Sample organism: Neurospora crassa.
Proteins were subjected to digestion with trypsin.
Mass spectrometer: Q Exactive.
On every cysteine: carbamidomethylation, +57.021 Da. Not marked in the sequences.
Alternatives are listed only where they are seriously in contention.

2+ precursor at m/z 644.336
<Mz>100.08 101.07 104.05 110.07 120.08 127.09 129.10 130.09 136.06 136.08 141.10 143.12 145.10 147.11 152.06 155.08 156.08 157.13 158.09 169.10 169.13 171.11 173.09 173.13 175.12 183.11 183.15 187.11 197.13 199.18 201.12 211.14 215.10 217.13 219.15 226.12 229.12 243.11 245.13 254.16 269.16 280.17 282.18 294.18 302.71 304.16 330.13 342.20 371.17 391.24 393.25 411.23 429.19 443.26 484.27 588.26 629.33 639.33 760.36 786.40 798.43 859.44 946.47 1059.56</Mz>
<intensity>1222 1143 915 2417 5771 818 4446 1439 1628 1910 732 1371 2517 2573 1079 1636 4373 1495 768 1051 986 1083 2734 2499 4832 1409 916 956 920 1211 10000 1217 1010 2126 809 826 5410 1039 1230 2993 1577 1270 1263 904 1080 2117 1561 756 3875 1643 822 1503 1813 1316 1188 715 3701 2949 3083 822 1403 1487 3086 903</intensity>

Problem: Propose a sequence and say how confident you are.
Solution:
* DILSVMPVEER	very high

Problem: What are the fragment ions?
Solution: 104.05 is imm M, 158.09 is y1-NH3, 175.12 is y1, 201.12 is a2, 229.12 is b2, 304.16 is y2, 342.20 is b3, 411.23 is b4-H2O, 629.33 is y5, 760.36 is y6, 859.44 is y7, 946.47 is y8, 1059.56 is y9

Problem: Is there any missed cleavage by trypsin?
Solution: No.

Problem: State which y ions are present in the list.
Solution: y1, y2, y5, y6, y7, y8 and y9.

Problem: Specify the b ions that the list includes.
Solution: b2 and b3.

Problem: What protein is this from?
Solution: Acetyl-CoA carboxylase (NCU08535, Q7SBL5), residues 2255 to 2265.